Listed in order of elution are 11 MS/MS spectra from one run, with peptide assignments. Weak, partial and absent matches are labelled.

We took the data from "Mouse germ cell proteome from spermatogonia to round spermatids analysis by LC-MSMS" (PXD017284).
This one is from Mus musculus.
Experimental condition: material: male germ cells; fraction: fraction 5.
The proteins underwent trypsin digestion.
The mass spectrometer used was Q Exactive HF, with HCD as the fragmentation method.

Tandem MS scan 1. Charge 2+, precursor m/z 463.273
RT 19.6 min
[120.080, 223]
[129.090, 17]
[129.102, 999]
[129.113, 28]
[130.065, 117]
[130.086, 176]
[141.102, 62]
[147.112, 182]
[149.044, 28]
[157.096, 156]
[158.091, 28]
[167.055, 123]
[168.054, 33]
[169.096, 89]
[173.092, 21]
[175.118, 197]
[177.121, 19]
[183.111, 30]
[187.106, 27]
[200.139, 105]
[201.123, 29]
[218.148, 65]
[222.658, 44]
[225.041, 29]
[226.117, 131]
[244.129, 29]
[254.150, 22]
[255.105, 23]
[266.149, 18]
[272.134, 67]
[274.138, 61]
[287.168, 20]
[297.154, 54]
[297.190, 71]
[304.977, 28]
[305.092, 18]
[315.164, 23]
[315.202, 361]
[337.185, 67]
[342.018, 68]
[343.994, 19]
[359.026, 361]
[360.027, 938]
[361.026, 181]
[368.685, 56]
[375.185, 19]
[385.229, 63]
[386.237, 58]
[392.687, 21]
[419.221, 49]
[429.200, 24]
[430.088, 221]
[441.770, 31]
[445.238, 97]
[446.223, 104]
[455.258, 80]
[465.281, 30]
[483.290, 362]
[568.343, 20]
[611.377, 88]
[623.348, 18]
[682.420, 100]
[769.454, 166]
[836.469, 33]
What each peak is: 147.112 = y1, 218.148 = y2, 315.202 = y3, 386.237 = y4, 483.290 = y5, 682.420 = y7, 769.454 = y8, 385.229 = y8²⁺, 157.096 = b1, 244.129 = b2, 315.164 = b3, 130.086 = y1-NH3, 200.139 = y2-H2O, 201.123 = y2-NH3, 297.190 = y3-H2O, 226.117 = b2-H2O, 297.154 = b3-H2O, 129.102 = a1, 287.168 = a3, 141.102 = int. PA-CO, 169.096 = int. PA, 266.149 = int. PAP, 337.185 = int. PAPA
Best candidate: (carb)-LSAKPAPAK
Estimated probability: 90%
Mods: carbamylation on the N-terminus; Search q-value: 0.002; Precursor neutral mass: 924.531 Da

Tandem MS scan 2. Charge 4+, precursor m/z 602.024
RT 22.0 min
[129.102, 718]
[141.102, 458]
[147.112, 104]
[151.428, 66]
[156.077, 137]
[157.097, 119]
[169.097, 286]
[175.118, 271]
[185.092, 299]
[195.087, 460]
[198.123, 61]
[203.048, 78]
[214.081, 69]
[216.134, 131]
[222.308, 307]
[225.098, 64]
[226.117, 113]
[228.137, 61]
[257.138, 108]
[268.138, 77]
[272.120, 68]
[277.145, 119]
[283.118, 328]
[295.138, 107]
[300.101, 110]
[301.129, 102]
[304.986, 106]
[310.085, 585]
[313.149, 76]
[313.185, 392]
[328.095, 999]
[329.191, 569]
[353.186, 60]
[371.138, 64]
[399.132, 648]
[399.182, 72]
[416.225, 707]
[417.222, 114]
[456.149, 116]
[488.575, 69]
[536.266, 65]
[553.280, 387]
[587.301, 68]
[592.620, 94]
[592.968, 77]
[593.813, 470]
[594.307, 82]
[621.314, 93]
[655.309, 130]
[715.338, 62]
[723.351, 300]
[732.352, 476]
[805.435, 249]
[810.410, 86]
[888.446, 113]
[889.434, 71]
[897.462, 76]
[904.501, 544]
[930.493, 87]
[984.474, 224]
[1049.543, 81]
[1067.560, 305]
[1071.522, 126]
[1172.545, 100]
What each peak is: 175.118 = y1, 329.191 = y3, 416.225 = y4, 553.280 = y5, 277.145 = y5²⁺, 810.410 = y8, 897.462 = y9, 984.474 = y10, 1071.522 = y11, 536.266 = y11²⁺, 1172.545 = y12, 655.309 = y13²⁺, 732.352 = y15²⁺, 488.575 = y15³⁺, 888.446 = y18²⁺, 592.620 = y18³⁺, 328.095 = b3, 399.132 = b4, 456.149 = b5, 268.138 = y5-H2O²⁺, 723.351 = y15-H2O²⁺, 310.085 = b3-H2O, 203.048 = a2, 300.101 = a3, 371.138 = a4, 141.102 = int. PA-CO, 157.097 = int. SP-CO, 169.097 = int. PA, 185.092 = int. SP, 195.087 = int. GH, 198.123 = int. SK-H2O, 216.134 = int. SK, 225.098 = int. HS, 226.117 = int. PAG, 313.149 = int. SPAG, 313.185 = int. PSK
Best candidate: C(pyrocam)SPAGSSPSKPGHTSSSSGLHSPGR
Estimated probability: 70%
Precursor neutral mass: 2404.067 Da

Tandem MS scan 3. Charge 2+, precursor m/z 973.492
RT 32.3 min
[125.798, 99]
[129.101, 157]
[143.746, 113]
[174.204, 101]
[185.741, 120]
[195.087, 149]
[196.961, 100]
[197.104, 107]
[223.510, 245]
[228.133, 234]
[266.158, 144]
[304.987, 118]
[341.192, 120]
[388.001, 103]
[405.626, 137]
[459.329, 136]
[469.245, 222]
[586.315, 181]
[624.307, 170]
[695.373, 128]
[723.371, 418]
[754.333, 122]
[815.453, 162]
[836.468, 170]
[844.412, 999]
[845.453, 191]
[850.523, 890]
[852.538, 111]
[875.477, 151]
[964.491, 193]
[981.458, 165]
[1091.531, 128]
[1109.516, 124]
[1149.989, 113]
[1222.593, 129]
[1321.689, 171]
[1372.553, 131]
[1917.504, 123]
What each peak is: 341.192 = y3, 469.245 = y5, 844.412 = y8, 981.458 = y9, 1109.516 = y10, 1222.593 = y11, 1321.689 = y12, 228.133 = b2, 624.307 = b6, 723.371 = b7, 836.468 = b8, 129.101 = y1-H2O, 266.158 = y2-H2O, 964.491 = precursor-NH3²⁺, 195.087 = int. GH
Best candidate: INATSHVIQHPMFGAGHK at M+1
Estimated probability: 90%
Mods: none; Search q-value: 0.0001; Precursor neutral mass: 1944.969 Da (M+1 peak)

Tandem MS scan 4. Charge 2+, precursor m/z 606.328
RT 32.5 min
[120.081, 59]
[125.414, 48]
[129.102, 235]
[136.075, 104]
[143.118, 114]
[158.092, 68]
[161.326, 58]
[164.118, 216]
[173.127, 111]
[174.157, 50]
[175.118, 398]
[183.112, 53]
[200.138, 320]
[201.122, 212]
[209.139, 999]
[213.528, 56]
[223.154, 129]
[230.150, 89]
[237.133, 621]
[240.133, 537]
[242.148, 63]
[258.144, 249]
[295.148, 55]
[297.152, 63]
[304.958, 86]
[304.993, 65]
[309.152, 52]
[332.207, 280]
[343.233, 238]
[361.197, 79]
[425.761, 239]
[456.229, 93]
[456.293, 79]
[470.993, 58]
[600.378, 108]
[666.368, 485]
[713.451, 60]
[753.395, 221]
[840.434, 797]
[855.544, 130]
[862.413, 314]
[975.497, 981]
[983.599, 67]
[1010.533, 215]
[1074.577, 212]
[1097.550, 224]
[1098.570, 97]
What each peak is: 175.118 = y1, 456.229 = y4, 666.368 = y6, 753.395 = y7, 840.434 = y8, 1010.533 = y10, 201.122 = b2, 258.144 = b3, 158.092 = y1-NH3, 295.148 = y2-NH3, 183.112 = b2-H2O, 240.133 = b3-H2O, 173.127 = a2, 230.150 = a3
Best candidate: ISGISSPIGSHR at M+1
Estimated probability: 99%
Mods: none; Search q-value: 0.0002; Precursor neutral mass: 1210.641 Da (M+1 peak)

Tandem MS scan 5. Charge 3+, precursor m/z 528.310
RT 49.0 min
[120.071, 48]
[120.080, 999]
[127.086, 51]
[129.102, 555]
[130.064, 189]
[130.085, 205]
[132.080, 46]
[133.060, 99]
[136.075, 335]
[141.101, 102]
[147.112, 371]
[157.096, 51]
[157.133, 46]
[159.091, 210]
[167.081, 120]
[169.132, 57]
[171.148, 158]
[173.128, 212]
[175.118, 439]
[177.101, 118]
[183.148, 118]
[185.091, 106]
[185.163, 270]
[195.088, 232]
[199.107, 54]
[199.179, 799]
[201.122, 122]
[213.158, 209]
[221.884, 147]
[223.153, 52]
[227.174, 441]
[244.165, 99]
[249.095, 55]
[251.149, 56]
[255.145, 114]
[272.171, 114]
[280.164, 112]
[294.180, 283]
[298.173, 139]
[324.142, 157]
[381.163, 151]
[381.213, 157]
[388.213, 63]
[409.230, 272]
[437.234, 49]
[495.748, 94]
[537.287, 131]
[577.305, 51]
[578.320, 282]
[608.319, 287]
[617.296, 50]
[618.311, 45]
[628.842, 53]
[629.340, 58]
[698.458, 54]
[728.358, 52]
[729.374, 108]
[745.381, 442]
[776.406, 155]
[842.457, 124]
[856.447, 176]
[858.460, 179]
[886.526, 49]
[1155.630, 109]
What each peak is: 175.118 = y1, 409.230 = y3, 537.287 = y4, 608.319 = y5, 745.381 = y6, 858.460 = y7, 1155.630 = y10, 578.320 = y10²⁺, 628.842 = y11²⁺, 227.174 = b2, 728.358 = y6-NH3, 199.179 = a2, 280.164 = int. VTP-H2O, 298.173 = int. VTP, 629.340 = y11²⁺+i
Best candidate: LLVTPSLLHAQPHR at M+1
Estimated probability: 98%
Mods: none; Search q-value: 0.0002; Precursor neutral mass: 1581.908 Da (M+1 peak)

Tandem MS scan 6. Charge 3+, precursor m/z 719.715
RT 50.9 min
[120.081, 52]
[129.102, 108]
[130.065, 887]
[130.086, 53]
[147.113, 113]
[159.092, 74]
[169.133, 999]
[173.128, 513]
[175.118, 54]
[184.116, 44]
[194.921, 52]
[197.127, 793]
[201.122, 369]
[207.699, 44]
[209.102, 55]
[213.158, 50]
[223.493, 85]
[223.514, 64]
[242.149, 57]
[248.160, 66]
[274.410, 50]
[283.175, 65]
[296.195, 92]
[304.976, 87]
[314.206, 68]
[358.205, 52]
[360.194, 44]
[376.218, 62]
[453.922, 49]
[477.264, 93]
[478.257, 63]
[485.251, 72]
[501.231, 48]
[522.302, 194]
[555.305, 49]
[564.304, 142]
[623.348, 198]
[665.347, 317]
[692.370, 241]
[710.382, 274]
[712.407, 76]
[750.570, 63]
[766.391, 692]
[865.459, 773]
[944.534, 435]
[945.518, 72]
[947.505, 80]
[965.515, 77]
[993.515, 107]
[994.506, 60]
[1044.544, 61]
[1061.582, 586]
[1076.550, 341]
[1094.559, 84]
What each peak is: 147.113 = y1, 248.160 = y2, 376.218 = y3, 477.264 = y4, 665.347 = y6, 766.391 = y7, 865.459 = y8, 1061.582 = y10, 201.122 = b2, 314.206 = b3, 522.302 = b5, 623.348 = b6, 710.382 = b7, 993.515 = b9, 1094.559 = b10, 129.102 = y1-H2O, 130.086 = y1-NH3, 358.205 = y3-H2O, 947.505 = y9-NH3, 1044.544 = y10-NH3, 296.195 = b3-H2O, 692.370 = b7-H2O, 1076.550 = b10-H2O, 173.128 = a2, 965.515 = a9, 169.133 = int. PV-CO, 197.127 = int. PV, 209.102 = int. AH, 213.158 = int. VI, 159.092 = Imm-W
Best candidate: TVIAHTSPWTPVVTTSTQTK at M+2
Estimated probability: 99%
Mods: none; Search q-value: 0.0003; Precursor neutral mass: 2156.123 Da (M+2 peak)

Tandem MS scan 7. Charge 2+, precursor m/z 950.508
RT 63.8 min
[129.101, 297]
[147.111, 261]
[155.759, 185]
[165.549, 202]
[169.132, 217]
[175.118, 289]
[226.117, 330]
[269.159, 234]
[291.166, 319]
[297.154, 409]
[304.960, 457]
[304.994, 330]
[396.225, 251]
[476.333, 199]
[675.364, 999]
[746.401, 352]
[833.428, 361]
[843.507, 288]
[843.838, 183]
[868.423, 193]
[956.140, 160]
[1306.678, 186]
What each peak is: 147.111 = y1, 291.166 = y3, 675.364 = y7, 746.401 = y8, 833.428 = y9, 226.117 = b3, 297.154 = b4, 396.225 = b5, 129.101 = y1-H2O, 269.159 = a4
Best candidate: GPAAVAGTAASLVSAPSSISGK at M+1
Estimated probability: 90%
Mods: none; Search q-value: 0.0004; Precursor neutral mass: 1899.001 Da (M+1 peak)

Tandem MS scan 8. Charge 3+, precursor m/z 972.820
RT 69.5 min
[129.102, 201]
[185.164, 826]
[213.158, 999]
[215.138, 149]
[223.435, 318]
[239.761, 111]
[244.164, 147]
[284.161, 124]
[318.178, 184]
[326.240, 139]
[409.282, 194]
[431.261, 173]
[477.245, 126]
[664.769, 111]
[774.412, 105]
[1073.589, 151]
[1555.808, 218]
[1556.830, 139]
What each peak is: 318.178 = y3, 431.261 = y4, 774.412 = y7, 1073.589 = y10, 1555.808 = y14, 213.158 = b2, 326.240 = b3, 129.102 = y1-H2O, 409.282 = b4-H2O, 185.164 = a2, 215.138 = int. LT
Best candidate: VILTMC(cam)QEQGAQPHTFSVISQQLGNK at M+2
Estimated probability: 90%
Mods: carbamidomethylation on C6; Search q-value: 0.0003; Precursor neutral mass: 2915.438 Da (M+2 peak)

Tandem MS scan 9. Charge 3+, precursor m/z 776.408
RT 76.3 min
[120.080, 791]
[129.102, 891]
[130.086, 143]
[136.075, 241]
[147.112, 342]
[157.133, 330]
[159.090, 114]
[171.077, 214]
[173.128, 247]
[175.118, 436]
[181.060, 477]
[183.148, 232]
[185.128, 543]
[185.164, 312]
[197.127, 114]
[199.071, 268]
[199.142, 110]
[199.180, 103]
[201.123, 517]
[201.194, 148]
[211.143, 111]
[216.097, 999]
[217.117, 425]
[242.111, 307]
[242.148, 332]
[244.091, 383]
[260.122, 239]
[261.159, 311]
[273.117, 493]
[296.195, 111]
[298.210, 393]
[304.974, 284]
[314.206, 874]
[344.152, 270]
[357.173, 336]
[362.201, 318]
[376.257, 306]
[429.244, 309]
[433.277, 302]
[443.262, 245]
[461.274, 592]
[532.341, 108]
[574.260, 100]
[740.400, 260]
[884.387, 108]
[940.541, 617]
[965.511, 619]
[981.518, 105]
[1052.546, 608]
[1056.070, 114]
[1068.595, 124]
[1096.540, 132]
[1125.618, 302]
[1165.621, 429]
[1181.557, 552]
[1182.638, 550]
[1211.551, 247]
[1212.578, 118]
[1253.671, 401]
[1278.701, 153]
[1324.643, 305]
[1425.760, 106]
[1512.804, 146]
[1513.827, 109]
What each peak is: 147.112 = y1, 362.201 = y3, 740.400 = y6, 965.511 = y8, 1052.546 = y9, 1165.621 = y10, 1278.701 = y11, 1425.760 = y12, 1512.804 = y13, 216.097 = b2, 273.117 = b3, 344.152 = b4, 129.102 = y1-H2O, 130.086 = y1-NH3, 199.071 = b2-NH3, 242.148 = int. GAI, 296.195 = int. ILS-H2O, 314.206 = int. ILS, 357.173 = int. IDQ, 461.274 = int. LSFI, 120.080 = Imm-F
Best candidate: SQGAIDQLSFILSPQHQISQK at M+2
Estimated probability: 98%
Mods: none; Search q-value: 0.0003; Precursor neutral mass: 2326.202 Da (M+2 peak)

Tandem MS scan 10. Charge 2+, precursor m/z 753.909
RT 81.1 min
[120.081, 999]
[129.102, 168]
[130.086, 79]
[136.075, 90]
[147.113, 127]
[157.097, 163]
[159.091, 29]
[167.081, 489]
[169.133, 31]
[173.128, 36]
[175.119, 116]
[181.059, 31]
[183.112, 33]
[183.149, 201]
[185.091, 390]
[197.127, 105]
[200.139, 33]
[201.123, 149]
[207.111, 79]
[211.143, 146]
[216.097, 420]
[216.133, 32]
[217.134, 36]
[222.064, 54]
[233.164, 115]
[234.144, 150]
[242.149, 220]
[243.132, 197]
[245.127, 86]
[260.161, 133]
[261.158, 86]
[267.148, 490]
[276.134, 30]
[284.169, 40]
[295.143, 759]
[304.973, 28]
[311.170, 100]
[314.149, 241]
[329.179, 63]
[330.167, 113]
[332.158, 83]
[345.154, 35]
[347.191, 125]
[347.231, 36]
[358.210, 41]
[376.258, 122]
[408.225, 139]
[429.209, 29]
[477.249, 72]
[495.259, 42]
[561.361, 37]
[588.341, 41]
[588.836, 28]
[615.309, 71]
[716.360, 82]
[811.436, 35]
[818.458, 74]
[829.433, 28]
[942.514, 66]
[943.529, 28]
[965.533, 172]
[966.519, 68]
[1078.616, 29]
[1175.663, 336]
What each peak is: 147.113 = y1, 234.144 = y2, 347.231 = y3, 561.361 = y5, 818.458 = y7, 965.533 = y8, 1078.616 = y9, 1175.663 = y10, 588.341 = y10²⁺, 185.091 = b2, 332.158 = b3, 429.209 = b4, 129.102 = y1-H2O, 130.086 = y1-NH3, 216.133 = y2-H2O, 167.081 = b2-H2O, 314.149 = b3-H2O, 157.097 = a2, 173.128 = int. LS-CO, 183.112 = int. LS-H2O, 183.149 = int. PL-CO, 201.123 = int. LS, 211.143 = int. PL, 217.134 = int. FP-CO, 233.164 = int. LF-CO, 245.127 = int. FP, 261.158 = int. LF, 276.134 = int. FQ, 358.210 = int. FPL, 615.309 = int. PLFQE, 716.360 = int. PLFQET, 120.081 = Imm-F
Best candidate: PSFPLFQETLLSK
Estimated probability: 99%
Mods: none; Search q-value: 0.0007; Precursor neutral mass: 1505.803 Da

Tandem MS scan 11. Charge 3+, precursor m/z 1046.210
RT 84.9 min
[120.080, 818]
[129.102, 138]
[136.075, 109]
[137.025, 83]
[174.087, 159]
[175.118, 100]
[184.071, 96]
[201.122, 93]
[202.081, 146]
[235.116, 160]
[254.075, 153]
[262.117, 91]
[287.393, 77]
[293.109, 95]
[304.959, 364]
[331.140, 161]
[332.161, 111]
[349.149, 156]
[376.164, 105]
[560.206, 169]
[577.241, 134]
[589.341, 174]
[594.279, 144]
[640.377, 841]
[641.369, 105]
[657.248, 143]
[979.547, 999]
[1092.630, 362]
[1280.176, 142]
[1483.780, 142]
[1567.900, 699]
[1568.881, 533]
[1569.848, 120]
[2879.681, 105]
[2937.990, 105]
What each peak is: 175.118 = y1, 640.377 = y6, 979.547 = y9, 1092.630 = y10, 1567.900 = y14, 202.081 = b2, 349.149 = b3, 577.241 = b5, 184.071 = b2-H2O, 331.140 = b3-H2O, 560.206 = b5-NH3, 174.087 = a2, 201.122 = int. SL, 235.116 = int. PH, 262.117 = int. FN, 332.161 = int. PAY, 589.341 = int. PHQLL, 120.080 = Imm-F, 136.075 = Imm-Y
Best candidate: NSFNNPAYYVLEGVPHQLLPLEPPSLAR at M+1
Estimated probability: 90%
Mods: none; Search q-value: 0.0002; Precursor neutral mass: 3135.608 Da (M+1 peak)